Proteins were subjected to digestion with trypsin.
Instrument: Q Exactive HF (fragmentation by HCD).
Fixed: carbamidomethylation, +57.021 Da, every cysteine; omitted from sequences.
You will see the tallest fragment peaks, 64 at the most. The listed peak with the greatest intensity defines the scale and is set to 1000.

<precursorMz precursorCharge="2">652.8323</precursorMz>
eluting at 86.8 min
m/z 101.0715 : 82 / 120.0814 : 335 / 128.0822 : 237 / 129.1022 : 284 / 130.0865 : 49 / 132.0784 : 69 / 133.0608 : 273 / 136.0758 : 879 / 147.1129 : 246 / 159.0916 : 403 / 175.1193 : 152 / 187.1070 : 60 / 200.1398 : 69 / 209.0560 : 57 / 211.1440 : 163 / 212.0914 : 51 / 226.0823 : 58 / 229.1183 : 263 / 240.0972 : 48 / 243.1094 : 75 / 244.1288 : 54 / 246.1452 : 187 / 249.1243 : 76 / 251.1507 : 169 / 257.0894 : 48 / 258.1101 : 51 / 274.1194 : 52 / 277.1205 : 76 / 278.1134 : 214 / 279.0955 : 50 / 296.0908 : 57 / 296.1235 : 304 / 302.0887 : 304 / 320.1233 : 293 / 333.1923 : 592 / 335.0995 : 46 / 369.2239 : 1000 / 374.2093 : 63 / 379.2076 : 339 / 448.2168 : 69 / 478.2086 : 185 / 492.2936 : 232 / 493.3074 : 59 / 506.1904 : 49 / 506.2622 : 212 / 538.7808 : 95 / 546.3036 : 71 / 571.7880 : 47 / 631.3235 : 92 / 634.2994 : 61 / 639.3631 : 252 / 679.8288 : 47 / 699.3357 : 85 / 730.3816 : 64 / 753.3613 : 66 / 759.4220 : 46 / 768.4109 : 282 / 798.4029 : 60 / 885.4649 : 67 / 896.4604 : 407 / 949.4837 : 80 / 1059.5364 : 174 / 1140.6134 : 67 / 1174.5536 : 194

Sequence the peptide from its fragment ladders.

For precursor m/z 652.8323 and charge 2+: neutral mass 1303.650 Da.

b ladder (N-terminus first), start = proton (1.007):
b2 251.1507: +250.1434 = maybe H + L/I; order not shown
b3 379.2076: +128.0569 = Q
b4 492.2936: +113.0860 = L/I
b5 639.3631: +147.0695 = F
b6 768.4109: +129.0478 = E
b7 896.4604: +128.0495 = Q
b8 1059.5364: +163.0760 = Y
Gap between the last b ion and the whole peptide (MH+, less water): 227.11 = maybe L/I + N, or Q + V; order not shown

The steps fix (250.1434 Da)QLFEQY(227.11 Da), where a mass stands for residues that they leave open. Leu and Ile weigh the same, so both are written L.

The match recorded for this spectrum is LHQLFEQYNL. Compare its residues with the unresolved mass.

250.1434: LH, 250.143 by calculation
227.11: NL, 227.127 by calculation
Its calculated mass is 1303.656 Da, and the precursor gives 1303.650.

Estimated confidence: 0.99
Marked peaks: 246.1452: y2, 251.1507: b2, 379.2076: b3, 492.2936: b4, 639.3631: b5, 768.4109: b6, 896.4604: b7, 1059.5364: b8, 229.1183: y2-NH3, 1174.5536: y9-NH3, 101.0715: imm Q, 120.0814: imm F, 136.0758: imm Y